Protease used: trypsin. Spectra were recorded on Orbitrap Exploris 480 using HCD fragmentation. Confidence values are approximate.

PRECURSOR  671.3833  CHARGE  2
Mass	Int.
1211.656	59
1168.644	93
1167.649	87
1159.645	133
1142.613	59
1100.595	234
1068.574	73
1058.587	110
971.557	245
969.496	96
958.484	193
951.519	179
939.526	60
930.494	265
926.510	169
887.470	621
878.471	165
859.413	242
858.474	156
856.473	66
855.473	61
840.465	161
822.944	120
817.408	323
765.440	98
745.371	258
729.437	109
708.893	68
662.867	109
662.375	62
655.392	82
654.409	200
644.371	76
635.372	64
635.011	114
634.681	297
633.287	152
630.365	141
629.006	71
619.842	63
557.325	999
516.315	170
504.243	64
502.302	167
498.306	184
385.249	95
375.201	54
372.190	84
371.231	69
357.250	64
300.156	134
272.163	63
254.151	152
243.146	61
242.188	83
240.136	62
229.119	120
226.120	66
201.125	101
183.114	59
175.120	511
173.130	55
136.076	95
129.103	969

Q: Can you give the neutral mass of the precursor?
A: It is 1340.752 Da, since (m/z − 1.00728) × 2 gives that value.

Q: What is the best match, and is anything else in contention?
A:
1) IDAVAVRDEVVR: 0.99

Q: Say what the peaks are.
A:
  175.120 y1
  201.125 a2
  229.119 b2
  272.163 a3
  300.156 b3
  502.302 y4
  557.325 y10++
  662.375 prec-H2O++
  662.867 prec-NH3++
  840.465 b8
  855.473 y7-NH3
  856.473 y7-NH3 13C
  926.510 y8-NH3
  969.496 b9
  1068.574 b10
  1167.649 b11
  1168.644 b11 13C
  1211.656 y11-NH3

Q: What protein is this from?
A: Glycosyltransferase (C3Y92_01735, A0A4P6HXP2, Solidesulfovibrio carbinolicus), residues 53 to 64.

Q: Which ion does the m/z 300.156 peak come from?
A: m/z 300.156: b3, the first 3 residues (IDA), charge 1+.